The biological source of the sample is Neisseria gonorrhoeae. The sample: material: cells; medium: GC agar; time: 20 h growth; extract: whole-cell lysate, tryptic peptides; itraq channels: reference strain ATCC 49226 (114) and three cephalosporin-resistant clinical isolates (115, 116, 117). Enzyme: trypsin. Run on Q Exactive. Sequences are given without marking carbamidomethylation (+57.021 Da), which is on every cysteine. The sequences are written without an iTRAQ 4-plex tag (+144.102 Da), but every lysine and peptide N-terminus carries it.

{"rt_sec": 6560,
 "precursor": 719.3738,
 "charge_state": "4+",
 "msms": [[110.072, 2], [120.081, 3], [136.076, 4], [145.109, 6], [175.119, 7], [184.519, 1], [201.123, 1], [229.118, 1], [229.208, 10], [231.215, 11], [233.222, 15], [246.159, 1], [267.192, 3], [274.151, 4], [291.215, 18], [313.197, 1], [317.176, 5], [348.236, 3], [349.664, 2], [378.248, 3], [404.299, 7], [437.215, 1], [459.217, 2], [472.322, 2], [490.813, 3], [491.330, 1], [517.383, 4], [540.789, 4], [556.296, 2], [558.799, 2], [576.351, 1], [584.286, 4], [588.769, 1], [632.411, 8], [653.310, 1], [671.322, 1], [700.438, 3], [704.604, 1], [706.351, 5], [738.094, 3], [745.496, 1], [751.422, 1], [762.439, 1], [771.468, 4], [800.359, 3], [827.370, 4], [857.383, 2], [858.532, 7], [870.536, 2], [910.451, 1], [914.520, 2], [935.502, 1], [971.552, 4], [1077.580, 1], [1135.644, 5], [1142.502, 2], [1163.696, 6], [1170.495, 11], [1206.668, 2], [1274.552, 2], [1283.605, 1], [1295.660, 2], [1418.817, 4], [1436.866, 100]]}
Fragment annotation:
y1	291.215
y2	404.299
y3	517.383
y4	632.411
y5	745.496
b1	274.151
b2	437.215
b3	584.286
b4	671.322
b5	800.359
b6	857.383
b4-H2O	653.310
a1	246.159
a3	556.296
F immonium	120.081
Y immonium	136.076
whole tag	145.109
What it could be:
- EYFSEGNSTDVQTALQNTIDLLK (confidence 0.99)
Modifications: only the fixed ones | Chemical formula: C120[13C]6H200N30[15N]2O44 | Calculated mass: 2873.4538 Da | Mass error: +4.3 ppm | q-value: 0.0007 | Observed mass: 2873.466 Da | Residues whose order the peaks leave open: N7-T18